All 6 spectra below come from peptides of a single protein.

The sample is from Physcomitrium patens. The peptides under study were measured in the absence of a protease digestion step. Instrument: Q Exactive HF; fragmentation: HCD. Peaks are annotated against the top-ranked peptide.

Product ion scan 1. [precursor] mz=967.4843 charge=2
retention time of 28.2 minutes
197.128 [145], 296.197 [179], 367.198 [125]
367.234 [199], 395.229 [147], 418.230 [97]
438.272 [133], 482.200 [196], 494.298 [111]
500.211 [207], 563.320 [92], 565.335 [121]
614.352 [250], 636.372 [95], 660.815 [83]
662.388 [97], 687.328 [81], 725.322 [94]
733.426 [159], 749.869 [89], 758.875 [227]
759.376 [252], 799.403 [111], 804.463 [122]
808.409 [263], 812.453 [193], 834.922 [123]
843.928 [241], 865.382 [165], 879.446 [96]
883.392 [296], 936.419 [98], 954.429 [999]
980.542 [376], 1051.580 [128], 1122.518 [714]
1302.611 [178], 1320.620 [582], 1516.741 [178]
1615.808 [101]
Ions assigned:
418.230: y5
614.352: y7 +PV
812.453: y9 +PT
980.542: y11 +PA
1051.580: y12 +A
500.211: b5
725.322: b7 +PQ
883.392: b9 +SA
954.429: b10 +A
1122.518: b12 +PA
1320.620: b14 +PT
660.815: b14(2+)
1516.741: b16 +PV
758.875: b16(2+)
1615.808: b17 +V
808.409: b17(2+)
843.928: b18(2+) +A
879.446: b19(2+) +A
482.200: b5-H2O
865.382: b9-H2O
936.419: b10-H2O
1302.611: b14-H2O
749.869: b16-H2O(2+)
799.403: b17-H2O(2+)
834.922: b18-H2O(2+)
197.128: internal-PV
296.197: internal-PVV
367.198: internal-PAPT
367.234: internal-PVVA
395.229: internal-PTPV
438.272: internal-PVVAA
494.298: internal-PTPVV
563.320: internal-PAPTPV
565.335: internal-PTPVVA
759.376: b16(2+) isotope
Assignment: SSHSTPQSAAPAPTPVVAASA
Estimated probability: 0.99

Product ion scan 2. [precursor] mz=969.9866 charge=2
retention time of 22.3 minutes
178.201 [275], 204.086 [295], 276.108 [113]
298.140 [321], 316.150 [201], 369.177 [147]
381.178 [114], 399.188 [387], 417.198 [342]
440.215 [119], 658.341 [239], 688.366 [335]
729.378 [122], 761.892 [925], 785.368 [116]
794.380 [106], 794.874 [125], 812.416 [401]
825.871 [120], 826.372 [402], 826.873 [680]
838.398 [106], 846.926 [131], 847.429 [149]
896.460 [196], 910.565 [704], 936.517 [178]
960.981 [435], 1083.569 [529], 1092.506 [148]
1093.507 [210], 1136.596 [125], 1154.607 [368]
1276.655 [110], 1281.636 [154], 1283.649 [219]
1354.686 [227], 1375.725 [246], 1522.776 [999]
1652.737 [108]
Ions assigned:
658.341: y6
729.378: y7 +A
1083.569: y10 +PKE
1154.607: y11 +A
1283.649: y12 +E
1354.686: y13 +A
1522.776: y15 +PA
761.892: y15(2+)
812.416: y16(2+) +T
316.150: b3 +ESV
417.198: b4 +T
785.368: b8
1281.636: b13
846.926: b17(2+)
896.460: b18(2+) +V
1136.596: y11-H2O
298.140: b3-H2O
399.188: b4-H2O
838.398: b9-H2O
960.981: parent-H2O(2+)
369.177: internal-PAAE
440.215: internal-PAAEA
847.429: b17(2+) isotope
Assignment: ESVTPAAEAPKEAPKDAVE
Estimated probability: 0.99

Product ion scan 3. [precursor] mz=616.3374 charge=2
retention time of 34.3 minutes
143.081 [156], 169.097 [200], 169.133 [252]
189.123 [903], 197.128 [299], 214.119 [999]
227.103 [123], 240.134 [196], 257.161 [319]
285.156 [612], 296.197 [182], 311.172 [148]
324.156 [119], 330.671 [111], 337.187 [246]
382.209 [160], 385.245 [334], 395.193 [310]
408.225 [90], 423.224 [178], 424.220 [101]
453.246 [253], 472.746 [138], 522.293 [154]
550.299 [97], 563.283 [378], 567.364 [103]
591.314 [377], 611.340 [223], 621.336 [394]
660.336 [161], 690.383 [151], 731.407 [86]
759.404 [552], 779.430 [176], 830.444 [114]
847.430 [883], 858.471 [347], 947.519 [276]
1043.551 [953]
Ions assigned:
189.123: y2 +VA
385.245: y4 +PV
611.340: y6 +PE
779.430: y8 +PA
947.519: y10 +PA
143.081: b2 +AA
214.119: b3 +A
285.156: b4 +A
382.209: b5 +P
453.246: b6 +A
550.299: b7 +P
621.336: b8 +A
847.430: b10 +PE
1043.551: b12 +PV
257.161: a4
169.097: internal-AP
169.133: internal-PV-CO
197.128: internal-PV
227.103: internal-PE
240.134: internal-AAP
296.197: internal-PVV
311.172: internal-AAAP
324.156: internal-PEP
337.187: internal-APAP
395.193: internal-PAPE
423.224: internal-PEPV
522.293: internal-PEPVV
563.283: internal-PAPAPE
591.314: internal-PAPEPV
Assignment: AAAAPAPAPEPVVA
Estimated probability: 0.99

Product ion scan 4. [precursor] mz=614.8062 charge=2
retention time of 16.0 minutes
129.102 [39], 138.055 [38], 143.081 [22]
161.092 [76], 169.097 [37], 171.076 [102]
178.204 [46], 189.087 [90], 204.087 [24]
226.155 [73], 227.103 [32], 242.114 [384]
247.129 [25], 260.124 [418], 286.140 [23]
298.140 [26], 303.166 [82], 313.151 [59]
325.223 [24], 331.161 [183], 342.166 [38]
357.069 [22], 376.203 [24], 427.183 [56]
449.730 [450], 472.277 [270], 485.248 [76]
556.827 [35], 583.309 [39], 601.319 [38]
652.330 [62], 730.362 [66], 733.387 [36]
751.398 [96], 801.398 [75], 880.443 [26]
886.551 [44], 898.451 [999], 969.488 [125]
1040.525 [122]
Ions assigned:
247.129: y2 +VE
472.277: y4 +PK
601.319: y5 +E
730.362: y6 +E
801.398: y7 +A
898.451: y8 +P
449.730: y8(2+)
969.488: y9 +A
485.248: y9(2+)
1040.525: y10 +A
189.087: b2 +TS
260.124: b3 +A
331.161: b4 +A
583.309: y5-H2O
880.443: y8-H2O
171.076: b2-H2O
242.114: b3-H2O
313.151: b4-H2O
161.092: a2
303.166: a4
143.081: internal-AA
169.097: internal-AP
226.155: internal-PK
227.103: internal-EP
298.140: internal-PAE
325.223: internal-PKV
427.183: internal-PAEE
652.330: internal-PAEEPK
Assignment: TSAAPAEEPKVE
Estimated probability: 0.99

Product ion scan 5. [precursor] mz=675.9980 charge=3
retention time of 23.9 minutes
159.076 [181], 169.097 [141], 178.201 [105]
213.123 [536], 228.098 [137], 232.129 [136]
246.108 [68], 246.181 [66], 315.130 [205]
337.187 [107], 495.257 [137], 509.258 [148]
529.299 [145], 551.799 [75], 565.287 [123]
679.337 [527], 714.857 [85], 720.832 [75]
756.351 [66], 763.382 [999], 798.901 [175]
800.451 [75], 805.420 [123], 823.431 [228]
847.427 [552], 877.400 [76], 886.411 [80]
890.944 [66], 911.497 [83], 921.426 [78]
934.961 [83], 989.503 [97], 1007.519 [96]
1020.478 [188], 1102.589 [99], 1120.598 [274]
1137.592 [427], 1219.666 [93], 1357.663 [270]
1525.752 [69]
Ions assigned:
246.181: y2 +VK
800.451: y7
565.287: y10(2+) +AEE
1357.663: y12 +PM
679.337: y12(2+)
714.857: y13(2+) +A
1525.752: y14 +P
763.382: y14(2+)
798.901: y15(2+) +A
847.427: y16(2+) +P
890.944: y17(2+) +S
159.076: b2 +SA
246.108: b3 +S
228.098: b3-H2O
315.130: b4-H2O
169.097: internal-PA
337.187: internal-PAPA
Assignment: SASSPAPAPMAEEPKAEEVK
Estimated probability: 0.99

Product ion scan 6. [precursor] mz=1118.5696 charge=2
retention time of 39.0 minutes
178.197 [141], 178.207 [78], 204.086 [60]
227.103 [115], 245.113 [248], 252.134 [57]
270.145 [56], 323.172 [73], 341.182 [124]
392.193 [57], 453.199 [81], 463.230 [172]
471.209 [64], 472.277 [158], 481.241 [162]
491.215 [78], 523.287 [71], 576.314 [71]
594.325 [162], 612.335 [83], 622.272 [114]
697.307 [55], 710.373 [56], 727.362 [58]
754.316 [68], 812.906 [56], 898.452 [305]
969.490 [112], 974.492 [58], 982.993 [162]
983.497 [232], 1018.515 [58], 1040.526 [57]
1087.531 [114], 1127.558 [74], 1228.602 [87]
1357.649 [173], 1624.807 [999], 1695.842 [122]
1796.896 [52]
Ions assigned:
472.277: y4
898.452: y8
969.490: y9 +A
1040.526: y10 +A
1127.558: y11 +S
1228.602: y12 +T
1357.649: y13 +E
1624.807: y16 +PAV
812.906: y16(2+)
1695.842: y17 +A
1796.896: y18 +T
982.993: y20(2+) +PA
1018.515: y21(2+) +A
612.335: b7
523.287: b6-H2O
594.325: b7-H2O
227.103: internal-EP
252.134: internal-PAT-H2O
270.145: internal-PAT
341.182: internal-APAT
983.497: y20(2+) isotope
Assignment: ISAPATAPAVETSAAPAEEPKVE
Estimated probability: 0.99

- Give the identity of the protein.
  Uncharacterized protein (LOC112275815, A9SVQ5).

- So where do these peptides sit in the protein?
  SASSPAPAPMAEEPKAEEVK (27-46), ISAPATAPAVETSAAPAEEPKVE (69-91), TSAAPAEEPKVE (80-91), AAAAPAPAPEPVVA (156-169), ESVTPAAEAPKEAPKDAVE (300-318), SSHSTPQSAAPAPTPVVAASA (345-365).

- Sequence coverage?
  97 of 365 residues, which is 27%.